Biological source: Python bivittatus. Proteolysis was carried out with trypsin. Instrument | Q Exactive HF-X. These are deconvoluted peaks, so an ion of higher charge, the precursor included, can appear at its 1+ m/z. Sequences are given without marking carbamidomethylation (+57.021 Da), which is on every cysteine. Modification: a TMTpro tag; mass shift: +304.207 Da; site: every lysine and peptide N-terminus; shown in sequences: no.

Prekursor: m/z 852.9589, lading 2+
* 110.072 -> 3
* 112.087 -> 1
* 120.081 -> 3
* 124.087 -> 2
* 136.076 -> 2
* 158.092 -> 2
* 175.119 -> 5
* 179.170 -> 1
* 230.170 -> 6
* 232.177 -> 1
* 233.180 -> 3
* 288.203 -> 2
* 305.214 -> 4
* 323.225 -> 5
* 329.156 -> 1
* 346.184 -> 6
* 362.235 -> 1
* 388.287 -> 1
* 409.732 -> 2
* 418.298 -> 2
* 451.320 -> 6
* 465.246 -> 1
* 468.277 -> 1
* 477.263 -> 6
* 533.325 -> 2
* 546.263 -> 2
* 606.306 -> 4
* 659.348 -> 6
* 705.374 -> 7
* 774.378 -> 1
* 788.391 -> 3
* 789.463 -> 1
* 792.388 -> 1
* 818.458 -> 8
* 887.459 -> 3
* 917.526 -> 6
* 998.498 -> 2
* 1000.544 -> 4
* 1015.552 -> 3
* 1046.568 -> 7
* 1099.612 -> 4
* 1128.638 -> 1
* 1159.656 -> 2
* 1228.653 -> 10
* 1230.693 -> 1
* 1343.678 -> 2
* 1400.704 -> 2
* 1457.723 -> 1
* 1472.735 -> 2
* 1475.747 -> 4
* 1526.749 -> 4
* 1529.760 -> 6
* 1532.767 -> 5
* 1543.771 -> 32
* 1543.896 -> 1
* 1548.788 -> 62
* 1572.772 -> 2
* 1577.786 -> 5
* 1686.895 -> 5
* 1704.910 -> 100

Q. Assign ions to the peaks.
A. {"y1 +R": 175.119, "y3 +NG": 346.184, "y5 +AE": 546.263, "y6 +L": 659.348, "y7 +E": 788.391, "y8 +V": 887.459, "y9 +L": 1000.544, "y10 +V": 1099.612, "y11 +E": 1228.653, "y12 +D": 1343.678, "b1 +G": 362.235, "b2 +D": 477.263, "b3 +E": 606.306, "b4 +V": 705.374, "b5 +L": 818.458, "b6 +V": 917.526, "b7 +E": 1046.568, "b8 +L": 1159.656, "b9 +A": 1230.693, "y1-17": 158.092, "y3-17": 329.156, "parent": 1704.910, "Imm-R-17": 112.087, "whole tag": 305.214}

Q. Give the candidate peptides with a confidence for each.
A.
#1 GDEVLVELAENGR, probability 99%

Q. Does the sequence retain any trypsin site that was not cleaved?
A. Zero.

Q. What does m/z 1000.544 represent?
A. m/z 1000.544, ion y9, the last 9 residues (LVELAENGR), charge 1+.

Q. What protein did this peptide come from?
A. Myosin-10-like isoform X1 (LOC103062396, A0A9F5IRA6), residues 59 to 71.

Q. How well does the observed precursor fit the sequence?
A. Calc. m/z 852.9580, error +1.0 ppm.